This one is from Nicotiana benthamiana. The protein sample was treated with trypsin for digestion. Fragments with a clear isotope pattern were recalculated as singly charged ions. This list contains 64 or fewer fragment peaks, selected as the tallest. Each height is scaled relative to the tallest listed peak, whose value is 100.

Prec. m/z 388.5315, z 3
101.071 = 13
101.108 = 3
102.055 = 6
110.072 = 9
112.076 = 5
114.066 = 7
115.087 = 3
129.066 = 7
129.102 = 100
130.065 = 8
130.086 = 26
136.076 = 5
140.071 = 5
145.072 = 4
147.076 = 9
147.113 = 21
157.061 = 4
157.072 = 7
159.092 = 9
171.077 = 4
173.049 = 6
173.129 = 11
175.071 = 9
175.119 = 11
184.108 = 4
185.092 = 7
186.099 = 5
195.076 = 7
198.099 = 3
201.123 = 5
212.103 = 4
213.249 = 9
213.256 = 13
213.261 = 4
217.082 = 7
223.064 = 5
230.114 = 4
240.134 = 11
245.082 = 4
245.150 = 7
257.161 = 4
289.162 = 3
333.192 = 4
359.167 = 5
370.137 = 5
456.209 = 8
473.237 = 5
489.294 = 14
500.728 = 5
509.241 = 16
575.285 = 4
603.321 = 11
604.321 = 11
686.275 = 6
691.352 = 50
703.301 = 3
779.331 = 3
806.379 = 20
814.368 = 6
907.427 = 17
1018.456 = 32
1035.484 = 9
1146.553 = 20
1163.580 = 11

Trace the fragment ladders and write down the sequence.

The precursor has m/z 388.5315 and charge 3+, which gives a neutral mass of 1162.573 Da.

With water plus a proton (19.018) as the starting point, the y ladder from the C-terminus reads:
y1 147.113: +128.095 = K
y2 333.192: +186.079 = W
y3 489.294: +156.102 = R
y4 604.321: +115.027 = D
y5 691.352: +87.031 = S
y6 806.379: +115.027 = D
y7 907.427: +101.048 = T
y8 1035.484: +128.057 = Q
Delta mass, final y ion to intact peptide (MH+): 128.10 = K

From the N-terminus, the b series, with one proton (1.007) as its origin:
b2 257.161: +256.154 = a gap that fits K + Q (order open)
b4 473.237: +216.076 = a gap that fits D + T, or E + S (order open)

The matching peptide is KQTDSDRWK; 1162.573 Da is its calculated mass.

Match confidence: very high
Interpreted peaks:
m/z 147.11: y1
m/z 333.19: y2
m/z 489.29: y3
m/z 245.15: y3++
m/z 604.32: y4
m/z 691.35: y5
m/z 806.38: y6
m/z 907.43: y7
m/z 1035.48: y8
m/z 257.16: b2
m/z 473.24: b4
m/z 509.24: b8++
m/z 129.10: y1-H2O
m/z 130.09: y1-NH3
m/z 1018.46: y8-NH3
m/z 240.13: b2-NH3
m/z 456.21: b4-NH3
m/z 814.37: b7-NH3
m/z 500.73: b8-NH3++
m/z 101.11: a1
m/z 1163.58: p
m/z 212.10: QT-H2O internal
m/z 217.08: TD internal
m/z 230.11: QT internal
m/z 359.17: SDR internal
m/z 101.07: imm(Q)
m/z 159.09: imm(W)